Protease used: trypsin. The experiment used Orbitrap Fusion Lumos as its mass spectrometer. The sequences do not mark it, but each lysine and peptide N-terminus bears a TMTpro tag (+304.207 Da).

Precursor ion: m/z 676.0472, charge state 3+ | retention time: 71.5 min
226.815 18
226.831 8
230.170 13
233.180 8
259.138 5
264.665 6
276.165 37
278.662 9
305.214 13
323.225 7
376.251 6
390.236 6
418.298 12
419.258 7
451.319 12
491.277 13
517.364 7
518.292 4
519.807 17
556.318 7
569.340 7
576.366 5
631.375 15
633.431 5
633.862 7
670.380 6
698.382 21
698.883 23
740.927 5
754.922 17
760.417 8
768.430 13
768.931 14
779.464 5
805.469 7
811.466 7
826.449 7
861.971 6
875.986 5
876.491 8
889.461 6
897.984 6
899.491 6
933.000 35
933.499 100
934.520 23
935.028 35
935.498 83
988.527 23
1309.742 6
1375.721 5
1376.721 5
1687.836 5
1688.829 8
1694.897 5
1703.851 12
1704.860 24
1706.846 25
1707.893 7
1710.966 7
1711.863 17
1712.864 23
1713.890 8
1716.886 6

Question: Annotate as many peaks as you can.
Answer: 276.17 y2 +TR | 518.29 y4 +LE | 631.38 y5 +L | 760.42 y6 +E | 889.46 y7 +E | 988.53 y8 +V | 768.43 y10^2+ +KD | 376.25 b1 +A | 491.28 b2 +D | 519.81 b4^2+ +KD | 569.34 b5^2+ +V | 633.86 b6^2+ +E | 698.38 b7^2+ +E | 754.92 b8^2+ +L | 811.47 b9^2+ +L | 875.99 b10^2+ +E | 259.14 y2-NH3 | 305.21 intact tag | 698.88 b7^2+ M+1 | 768.93 y10^2+ M+1 | 876.49 b10^2+ M+1

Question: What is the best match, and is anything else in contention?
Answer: ADKDVEELLETR
P(correct): 99%